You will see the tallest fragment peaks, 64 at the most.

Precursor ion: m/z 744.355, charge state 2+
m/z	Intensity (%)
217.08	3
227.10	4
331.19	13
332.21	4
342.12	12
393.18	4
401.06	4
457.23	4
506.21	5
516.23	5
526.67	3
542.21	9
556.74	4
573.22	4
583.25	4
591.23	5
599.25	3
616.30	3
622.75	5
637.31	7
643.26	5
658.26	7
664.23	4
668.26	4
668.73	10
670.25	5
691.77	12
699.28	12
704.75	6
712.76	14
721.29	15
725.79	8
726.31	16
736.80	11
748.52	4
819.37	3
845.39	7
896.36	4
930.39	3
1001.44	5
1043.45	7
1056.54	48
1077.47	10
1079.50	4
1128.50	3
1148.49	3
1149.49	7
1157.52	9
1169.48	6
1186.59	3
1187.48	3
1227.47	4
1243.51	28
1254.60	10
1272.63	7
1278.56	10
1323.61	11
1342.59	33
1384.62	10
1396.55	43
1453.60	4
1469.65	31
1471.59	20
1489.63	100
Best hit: SQSEPNTYHIPSK
Conf.: high, 90%
Intensity explained: 18%
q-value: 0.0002
Protein: Pentafunctional AROM polypeptide (PDIGIT_LOCUS15630, A0A9W4XSY2)
Organism: Periconia digitata
Marked peaks: 331.19 = y3; 643.26 = b6; 726.31 = b7-H2O; 1056.54 = y9; 1157.52 = b10; 1254.60 = b11; 1272.63 = y11; 1323.61 = b12-H2O

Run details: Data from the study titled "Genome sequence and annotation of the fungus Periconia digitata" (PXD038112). Taxonomy: Periconia digitata. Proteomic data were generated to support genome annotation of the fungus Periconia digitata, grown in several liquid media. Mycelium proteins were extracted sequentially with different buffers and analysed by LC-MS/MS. Sample conditions: strain: Y3 (CNCM I-4278); material: mycelium. The sample was digested using trypsin. For these measurements the instrument was timsTOF Pro.